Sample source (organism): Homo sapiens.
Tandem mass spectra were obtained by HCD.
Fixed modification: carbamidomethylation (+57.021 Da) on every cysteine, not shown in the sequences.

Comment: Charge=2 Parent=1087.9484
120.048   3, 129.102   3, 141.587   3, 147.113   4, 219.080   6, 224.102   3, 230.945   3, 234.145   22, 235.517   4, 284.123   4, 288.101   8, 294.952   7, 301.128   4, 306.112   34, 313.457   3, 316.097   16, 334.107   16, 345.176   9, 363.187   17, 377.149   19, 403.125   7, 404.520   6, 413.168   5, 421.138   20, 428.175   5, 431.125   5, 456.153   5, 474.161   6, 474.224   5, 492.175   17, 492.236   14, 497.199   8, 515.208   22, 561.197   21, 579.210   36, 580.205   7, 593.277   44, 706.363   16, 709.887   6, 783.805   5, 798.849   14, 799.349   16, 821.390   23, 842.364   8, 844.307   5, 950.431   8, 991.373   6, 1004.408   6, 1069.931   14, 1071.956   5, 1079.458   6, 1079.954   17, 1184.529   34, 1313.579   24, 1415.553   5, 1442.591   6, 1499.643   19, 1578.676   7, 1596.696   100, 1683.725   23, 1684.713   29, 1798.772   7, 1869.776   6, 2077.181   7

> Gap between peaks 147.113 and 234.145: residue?
Subtraction gives 87.032, which matches the residue mass of serine (S) (87.032).

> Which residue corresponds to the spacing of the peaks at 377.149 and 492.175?
Spacing 115.026 -> aspartate (D), residue mass 115.027.

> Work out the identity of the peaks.
y1	147.113
y2	234.145
y3	363.187
y4	492.236
y5	593.277
y6	706.363
y7	821.390
y8	950.431
y10	1184.529
y11	1313.579
y13	1499.643
y14	1596.696
y14++	798.849
y15	1683.725
y15++	842.364
y17	1869.776
b3	306.112
b4	377.149
b5	492.175
b6	579.210
b10	991.373
y1-H2O	129.102
y3-H2O	345.176
y4-H2O	474.224
y14-H2O	1578.676
b3-H2O	288.101
b5-CH4SO	428.175
b5-H2O	474.161
b6-CH4SO	515.208
b6-H2O	561.197
b9-H2O	844.307
int M[+15.9949]A	219.080
int PGE	284.123
int M[+15.9949]AD	334.107
int PGEE	413.168
int SM[+15.9949]AD	421.138
y14++ M+1	799.349

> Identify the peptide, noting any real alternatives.
ASM[+15.9949]ADSPGEESFEDLTEESK, secure, 99%

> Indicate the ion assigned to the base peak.
Identity of m/z 1596.696: y14 - the last 14 residues (PGEESFEDLTEESK), charge 1+.

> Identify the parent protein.
Protein FAN (NSMAF, Q92636), residues 591 to 610.

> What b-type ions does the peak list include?
b3, b4, b5, b6 and b10.